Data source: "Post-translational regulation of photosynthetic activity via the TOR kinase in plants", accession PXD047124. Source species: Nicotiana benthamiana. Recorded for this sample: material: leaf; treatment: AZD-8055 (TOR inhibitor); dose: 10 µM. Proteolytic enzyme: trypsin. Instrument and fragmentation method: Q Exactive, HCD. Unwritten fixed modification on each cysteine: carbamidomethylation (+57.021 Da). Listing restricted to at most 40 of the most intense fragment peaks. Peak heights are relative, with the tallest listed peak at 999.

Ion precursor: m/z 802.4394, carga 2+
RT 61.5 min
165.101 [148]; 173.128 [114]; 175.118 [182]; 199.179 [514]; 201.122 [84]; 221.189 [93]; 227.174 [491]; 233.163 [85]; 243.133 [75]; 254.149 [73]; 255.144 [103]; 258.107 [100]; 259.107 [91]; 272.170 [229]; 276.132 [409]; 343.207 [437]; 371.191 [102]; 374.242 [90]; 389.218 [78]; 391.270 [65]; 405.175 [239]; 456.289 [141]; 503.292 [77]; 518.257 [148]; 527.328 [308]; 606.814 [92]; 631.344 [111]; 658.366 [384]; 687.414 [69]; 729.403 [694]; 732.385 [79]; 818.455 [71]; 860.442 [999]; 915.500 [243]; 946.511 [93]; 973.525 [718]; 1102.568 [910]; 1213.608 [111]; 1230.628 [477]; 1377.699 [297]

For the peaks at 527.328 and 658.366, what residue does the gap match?
Delta = 131.038; match: methionine (M) (residue mass 131.040).

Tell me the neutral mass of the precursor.
It is 1602.864 Da, since (m/z − 1.00728) × 2 gives that value.

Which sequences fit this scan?
LLFQELMAMAIAPR (0.99)

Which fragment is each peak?
  175.118 y1
  272.170 y2
  343.207 y3
  456.289 y4
  527.328 y5
  658.366 y6
  729.403 y7
  860.442 y8
  973.525 y9
  1102.568 y10
  1230.628 y11
  1377.699 y12
  227.174 b2
  374.242 b3
  631.344 b5
  255.144 y2-NH3
  1213.608 y11-NH3
  606.814 y11-H2O 2+
  199.179 a2
  243.133 int(EL)
  258.107 int(QE)
  276.132 int(FQ)
  371.191 int(QEL)
  389.218 int(LFQ)
  405.175 int(FQE)
  518.257 int(LFQE)

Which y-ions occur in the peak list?
y1, y2, y3, y4, y5, y6, y7, y8, y9, y10, y11 and y12.

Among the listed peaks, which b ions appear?
b2, b3 and b5.

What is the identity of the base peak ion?
m/z 860.442 represents y8, namely the last 8 residues (MAMAIAPR), charge 1+.